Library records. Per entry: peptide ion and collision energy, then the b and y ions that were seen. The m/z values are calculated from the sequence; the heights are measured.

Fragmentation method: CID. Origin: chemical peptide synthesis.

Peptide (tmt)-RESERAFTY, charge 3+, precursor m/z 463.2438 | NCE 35
182.081 37 y1
193.639 13 b1++
258.161 15 b2++
283.129 18 y2
301.677 5 b3++
366.198 20 b4++
386.271 2 b1
393.693 76 y6++
430.197 2 y3
437.209 2 y7++
444.248 100 b5++
479.767 6 b6++
515.314 2 b2
553.301 12 b7++
602.346 1 b3
603.825 18 b8++
657.336 11 y5
731.389 2 b4
786.378 2 y6
873.410 11 y7
1002.453 2 y8

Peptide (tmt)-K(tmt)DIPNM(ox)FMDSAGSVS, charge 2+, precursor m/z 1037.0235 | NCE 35
587.428 11 b1
660.873 8 b7++
702.455 76 b2
726.393 14 b8++
753.308 3 y8
783.907 100 b9++
815.539 49 b3
827.423 41 b10++
862.941 49 b11++
891.452 54 b12++
900.377 5 y9
912.592 8 b4
934.968 73 b13++
984.502 86 b14++
1161.455 5 y11
1173.670 5 b6
1258.508 19 y12
1320.739 5 b7
1371.592 16 y13
1451.779 3 b8
1566.806 3 b9

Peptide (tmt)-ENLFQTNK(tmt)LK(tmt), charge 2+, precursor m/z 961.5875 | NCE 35
359.213 26 b1
376.276 65 y1
473.256 40 b2
489.360 30 y2
531.358 5 y5++
586.340 57 b3
595.387 9 y6++
668.921 17 y7++
717.411 30 b8++
725.463 17 y8++
733.408 57 b4
773.953 76 b9++
782.485 100 y9++
846.618 48 y3
861.467 58 b5
962.514 2 b6
1061.708 67 y5
1076.557 21 b7
1189.767 64 y6
1336.835 85 y7
1433.815 43 b8
1449.919 24 y8
1546.899 79 b9
1563.962 40 y9

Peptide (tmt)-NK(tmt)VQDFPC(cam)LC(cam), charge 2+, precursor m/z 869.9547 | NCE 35
292.133 2 y2
344.213 2 b1
452.163 3 y3
522.316 91 b5++
549.216 37 y4
595.850 26 b6++
644.377 16 b7++
696.284 47 y5
698.352 3 y9++
701.471 12 b2
724.392 70 b8++
780.934 44 b9++
800.539 14 b3
811.311 12 y6
928.598 29 b4
939.370 16 y7
1043.625 100 b5
1190.693 63 b6
1395.696 3 y9
1447.777 2 b8
1560.861 1 b9

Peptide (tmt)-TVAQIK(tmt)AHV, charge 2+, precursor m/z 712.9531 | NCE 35
255.145 3 y2
326.182 3 y3
331.218 4 b1
398.766 4 y5++
430.286 9 b2
462.795 4 y6++
498.314 2 y7++
501.323 7 b3
547.848 7 y8++
550.366 23 b6++
585.884 24 b7++
629.382 10 b4
654.414 100 b8++
683.440 21 y4
742.466 8 b5
796.524 6 y5
924.583 4 y6
995.620 12 y7
1094.688 8 y8
1099.724 7 b6
1170.761 5 b7

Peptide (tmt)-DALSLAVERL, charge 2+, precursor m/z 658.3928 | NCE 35
288.203 7 y2
345.197 40 b1
416.234 8 b2
417.246 4 y3
450.779 1 y8++
516.314 8 y4
529.318 22 b3
587.351 13 y5
592.845 100 b9++
616.350 20 b4
700.435 9 y6
729.434 14 b5
787.467 18 y7
800.472 29 b6
899.540 15 b7
900.551 21 y8
971.588 20 y9
1028.583 21 b8

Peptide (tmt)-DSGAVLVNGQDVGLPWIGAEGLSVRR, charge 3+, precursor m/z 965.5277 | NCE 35
344.217 5 y6++
345.197 2 b1
472.767 1 y9++
489.251 3 b3
529.309 2 y10++
560.288 10 b4
630.405 2 y5
659.356 12 b5
670.875 16 y12++
687.426 4 y6
727.417 3 y13++
755.928 4 y14++
772.440 14 b6
805.462 100 y15++
816.469 1 y7
862.976 5 y16++
871.509 17 b7
887.506 3 y8
927.005 12 y17++
944.527 12 y9
955.516 4 y18++
985.552 7 b8
1012.537 3 y19++
1042.573 3 b9
1057.611 1 y10
1062.071 3 y20++
1118.614 6 y21++
1168.148 6 y22++
1170.632 3 b10
1203.666 2 y23++
1232.177 6 y24++
1243.691 1 y11
1275.693 22 y25++
1285.659 32 b11
1340.743 4 y12
1360.732 14 b25++
1384.727 4 b12
1441.748 3 b13
1453.827 1 y13
1510.849 1 y14
1554.833 11 b14
1609.917 3 y15
1951.049 1 b17

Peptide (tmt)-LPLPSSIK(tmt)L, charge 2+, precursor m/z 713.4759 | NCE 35
343.254 40 b1
437.284 7 y6++
440.307 3 b2
489.360 7 y2
542.352 2 y8++
553.391 15 b3
602.444 2 y3
647.929 15 b8++
689.476 4 y4
776.508 2 y5
824.508 1 b6
873.561 35 y6
937.592 2 b7
986.645 3 y7
1083.698 100 y8

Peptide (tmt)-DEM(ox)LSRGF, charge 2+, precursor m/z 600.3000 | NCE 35
223.108 11 y2
345.197 81 b1
363.684 5 y6++
379.209 10 y3
466.241 12 y4
474.240 64 b2
489.250 100 b6++
517.761 25 b7++
579.325 15 y5
621.275 14 b3
726.360 22 y6
734.359 26 b4
821.391 20 b5
855.403 47 y7
977.492 8 b6

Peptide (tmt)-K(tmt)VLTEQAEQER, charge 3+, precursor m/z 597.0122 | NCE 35
175.119 7 y1
281.135 5 y4++
294.218 29 b1++
304.162 2 y2
343.752 43 b2++
400.294 53 b3++
432.220 30 y3
450.818 32 b4++
515.339 67 b5++
561.263 11 y4
579.368 52 b6++
587.428 6 b1
601.804 1 y10++
614.887 59 b7++
632.300 12 y5
679.408 100 b8++
686.497 5 b2
743.438 41 b9++
760.358 25 y6
799.581 13 b3
807.959 46 b10++
889.401 14 y7
900.628 5 b4
990.449 33 y8
1029.671 5 b5
1103.533 11 y9
1157.729 1 b6
1202.601 9 y10
1357.809 2 b8